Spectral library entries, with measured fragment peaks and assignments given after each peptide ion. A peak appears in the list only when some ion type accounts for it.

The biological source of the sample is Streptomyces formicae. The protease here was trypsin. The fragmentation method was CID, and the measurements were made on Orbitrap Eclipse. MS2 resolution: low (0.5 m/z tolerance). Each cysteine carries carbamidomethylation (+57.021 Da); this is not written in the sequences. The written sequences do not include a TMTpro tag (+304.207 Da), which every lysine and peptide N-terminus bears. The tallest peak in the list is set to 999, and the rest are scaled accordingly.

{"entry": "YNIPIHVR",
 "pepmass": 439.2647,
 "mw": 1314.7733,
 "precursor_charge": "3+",
 "mzs": [206.20, 274.15, 311.19, 367.69, 396.74, 411.23, 412.23, 425.25, 468.23, 521.81, 524.38, 525.30, 582.34, 583.28, 621.35, 695.45, 696.31],
 "intensities": [26, 28, 736, 24, 24, 139, 27, 48, 61, 27, 111, 14, 927, 126, 999, 387, 63],
 "ion": ["y3++", "y2", "y5++", "y6++", "b4++", "y3", "y3 iso1", "y7++", "b1", "b6++", "y4", "y4 iso1", "b2", "b2 iso1", "y5", "b3", "b3 iso1"]}
Certainty: near certain

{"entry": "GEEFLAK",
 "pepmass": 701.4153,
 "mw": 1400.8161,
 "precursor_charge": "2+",
 "mzs": [451.31, 452.25, 491.33, 522.37, 620.34, 635.47, 692.50, 739.43, 767.43, 768.44, 782.54, 880.51, 881.52, 911.54, 951.48, 952.53],
 "intensities": [498, 127, 263, 648, 321, 283, 999, 90, 337, 105, 423, 678, 99, 321, 616, 103],
 "ion": ["y1", "y1 iso1", "b2", "y2", "b3", "y3", "prec-H2O++", "a4", "b4", "b4 iso1", "y4", "b5", "b5 iso1", "y5", "b6", "b6 iso1"]}
Certainty: near certain

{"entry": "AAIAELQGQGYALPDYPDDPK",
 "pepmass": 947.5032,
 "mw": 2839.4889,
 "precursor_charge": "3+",
 "mzs": [376.20, 548.39, 549.34, 560.36, 622.42, 625.82, 631.37, 682.35, 703.93, 718.34, 739.90, 796.40, 873.61, 875.48, 876.53, 911.40, 1001.56, 1002.61, 1186.69, 1187.66, 1250.65, 1363.71, 1364.61, 1434.65, 1477.83, 1590.85, 1591.93],
 "intensities": [55, 167, 70, 42, 148, 424, 39, 53, 223, 59, 603, 511, 39, 379, 149, 37, 95, 73, 72, 58, 999, 94, 79, 56, 40, 330, 305],
 "ion": ["b1", "y2", "y2 iso1", "b3", "b10++", "y8++", "b4", "y9++", "b11++", "y10++", "b12++", "b13++", "b6", "y5", "y5 iso1", "y14-H2O++", "b7", "b7 iso1", "b9", "b9 iso1", "y8", "y9", "y9 iso1", "y10", "b12", "b13", "b13 iso1"]}
Certainty: near certain

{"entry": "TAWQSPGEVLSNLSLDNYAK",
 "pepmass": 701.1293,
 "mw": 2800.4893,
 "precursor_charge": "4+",
 "mzs": [451.28, 452.26, 477.31, 522.39, 523.36, 557.81, 663.37, 685.35, 687.40, 730.85, 771.49, 791.49, 792.44, 820.97, 844.45, 878.49, 879.50, 897.40, 914.62, 963.00, 1006.46],
 "intensities": [670, 130, 124, 999, 225, 64, 110, 60, 173, 98, 192, 255, 96, 73, 227, 454, 266, 59, 112, 215, 134],
 "ion": ["y1", "y1 iso1", "b2", "y2", "y2 iso1", "y7++", "b3", "y3", "b10++", "b11++", "y11++", "b4", "b4 iso1", "y12++", "b13++", "b5", "b5 iso1", "y5-NH3", "y5", "y15++", "y16++"]}
Certainty: near certain